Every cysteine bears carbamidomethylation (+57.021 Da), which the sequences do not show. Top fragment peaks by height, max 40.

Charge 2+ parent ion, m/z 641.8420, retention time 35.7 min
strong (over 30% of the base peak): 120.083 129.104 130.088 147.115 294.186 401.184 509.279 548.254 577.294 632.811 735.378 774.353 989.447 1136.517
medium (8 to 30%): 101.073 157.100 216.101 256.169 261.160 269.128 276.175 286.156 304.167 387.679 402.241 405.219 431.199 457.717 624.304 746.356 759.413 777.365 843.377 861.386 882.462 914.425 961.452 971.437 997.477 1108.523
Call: GVVLHNTWDNK - confident
Mods: none
Elemental formula: C57H87N17O17
Theoretical neutral mass: 1281.6466 Da
Bonds covered: 6 of 10
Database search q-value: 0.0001
Protein match: N-acetylmuramoyl-L-alanine amidase (CNY62_01425, A0A1D2L711)
Position in protein: 22-32
Organism: Brochothrix thermosphacta
Neutral mass: 1281.669 Da
Fragment annotation: 129.104 is a2; 147.115 is y1; 130.088 is y1-NH3; 256.169 is b3; 261.160 is y2; 914.425 is y7; 157.100 is b2; 777.365 is y6; 457.717 is y7²⁺
Another precursor seems to contribute: ERDFPESQFK (2+), giving 286.156 is b2; 294.186 is y2; 401.184 is b3; 509.279 is y4; 548.254 is b4; 735.378 is y6; 774.353 is b6; 861.386 is b7; 989.447 is b8; 997.477 is y8; 1136.517 is b9

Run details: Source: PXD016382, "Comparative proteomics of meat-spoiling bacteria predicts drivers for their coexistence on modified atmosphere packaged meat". Sample conditions: material: bacterial cells; medium: meat simulation medium; time: exponential growth phase. The enzyme used for digestion was trypsin. Spectra were acquired by HCD fragmentation; the instrument was Q Exactive HF-X.